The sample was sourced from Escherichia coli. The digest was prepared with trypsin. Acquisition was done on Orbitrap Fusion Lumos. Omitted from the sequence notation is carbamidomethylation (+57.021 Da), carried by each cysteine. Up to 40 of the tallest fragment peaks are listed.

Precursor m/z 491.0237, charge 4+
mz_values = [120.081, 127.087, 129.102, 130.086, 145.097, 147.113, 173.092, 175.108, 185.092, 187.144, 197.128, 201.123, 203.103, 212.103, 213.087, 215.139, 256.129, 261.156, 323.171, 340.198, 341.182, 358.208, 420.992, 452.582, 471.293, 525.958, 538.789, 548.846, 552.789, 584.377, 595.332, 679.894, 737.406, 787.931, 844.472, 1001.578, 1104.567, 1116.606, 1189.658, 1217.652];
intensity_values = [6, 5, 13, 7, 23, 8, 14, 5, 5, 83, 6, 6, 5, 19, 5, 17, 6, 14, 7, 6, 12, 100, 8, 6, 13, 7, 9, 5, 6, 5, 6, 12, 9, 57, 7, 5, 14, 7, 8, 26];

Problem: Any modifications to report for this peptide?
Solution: Modifications to report: none.

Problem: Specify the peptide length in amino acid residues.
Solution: It contains 17 residues.

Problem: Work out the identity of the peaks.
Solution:
- 147.113: y1
- 261.156: y2
- 358.208: y3
- 471.293: y4
- 584.377: y5
- 548.846: y9++
- 679.894: y11++
- 737.406: y12++
- 787.931: y13++
- 844.472: y14++
- 173.092: b2
- 129.102: y1-H2O
- 130.086: y1-NH3
- 340.198: y3-H2O
- 341.182: y3-NH3
- 256.129: b3-H2O
- 145.097: a2
- 175.108: int. TT-CO
- 185.092: int. TT-H2O
- 187.144: int. TI-CO
- 197.128: int. TI-H2O
- 203.103: int. TT
- 212.103: int. PN
- 215.139: int. TI
- 120.081: F immonium

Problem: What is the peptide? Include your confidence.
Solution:
1. ATTITDFDRKEVIIPNK (confidence 99%)

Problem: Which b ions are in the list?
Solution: b2.

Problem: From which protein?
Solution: Mechanosensitive channel MscK (mscK, P77338), residues 968 to 984.

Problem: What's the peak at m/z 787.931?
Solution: You are looking at y13++ at m/z 787.931, which corresponds to the last 13 residues (TDFDRKEVIIPNK), charge 2+.

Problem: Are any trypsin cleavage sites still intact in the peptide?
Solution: Yes; the enzyme missed 2, after R9 and K10.